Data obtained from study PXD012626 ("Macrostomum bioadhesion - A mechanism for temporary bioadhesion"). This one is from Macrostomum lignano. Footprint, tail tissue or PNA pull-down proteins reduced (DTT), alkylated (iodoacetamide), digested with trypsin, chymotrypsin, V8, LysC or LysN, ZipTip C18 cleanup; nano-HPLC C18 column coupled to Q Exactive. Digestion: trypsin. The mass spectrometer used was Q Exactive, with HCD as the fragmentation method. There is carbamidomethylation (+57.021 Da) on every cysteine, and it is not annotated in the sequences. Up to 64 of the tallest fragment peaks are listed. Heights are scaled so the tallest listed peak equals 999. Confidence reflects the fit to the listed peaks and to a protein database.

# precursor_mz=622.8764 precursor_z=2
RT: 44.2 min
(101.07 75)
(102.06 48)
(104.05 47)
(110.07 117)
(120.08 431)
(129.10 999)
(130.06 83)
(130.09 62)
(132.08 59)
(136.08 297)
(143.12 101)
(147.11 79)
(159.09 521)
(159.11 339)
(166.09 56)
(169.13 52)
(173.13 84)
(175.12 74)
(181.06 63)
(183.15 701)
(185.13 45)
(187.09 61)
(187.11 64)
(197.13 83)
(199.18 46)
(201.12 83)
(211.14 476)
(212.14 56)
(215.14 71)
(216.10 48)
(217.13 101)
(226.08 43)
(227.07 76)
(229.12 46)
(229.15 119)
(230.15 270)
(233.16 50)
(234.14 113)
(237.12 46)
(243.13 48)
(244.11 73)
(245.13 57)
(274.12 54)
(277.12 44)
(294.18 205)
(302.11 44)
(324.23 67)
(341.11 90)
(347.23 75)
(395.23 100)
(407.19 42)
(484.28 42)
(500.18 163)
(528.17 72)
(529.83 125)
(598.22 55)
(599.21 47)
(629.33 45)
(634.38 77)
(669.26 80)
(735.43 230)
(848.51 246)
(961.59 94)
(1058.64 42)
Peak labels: [(147.11, "y(1)"), (234.14, "y(2)"), (347.23, "y(3)"), (634.38, "y(6)"), (735.43, "y(7)"), (848.51, "y(8)"), (961.59, "y(9)"), (1058.64, "y(10)"), (529.83, "y(10)++"), (187.11, "b(2)"), (129.10, "y(1)-H2O"), (130.09, "y(1)-NH3"), (159.11, "a(2)")]
Top candidate: SVPLITSSILSK
Probability correct: 0.99
Next best: none
PTMs: none
Calculated mass: 1243.7388 Da
Backbone bonds with an ion: 8 of 11
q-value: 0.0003
Neutral mass: 1243.738 Da
Order not shown by the fragments: S1-V2, S7-I9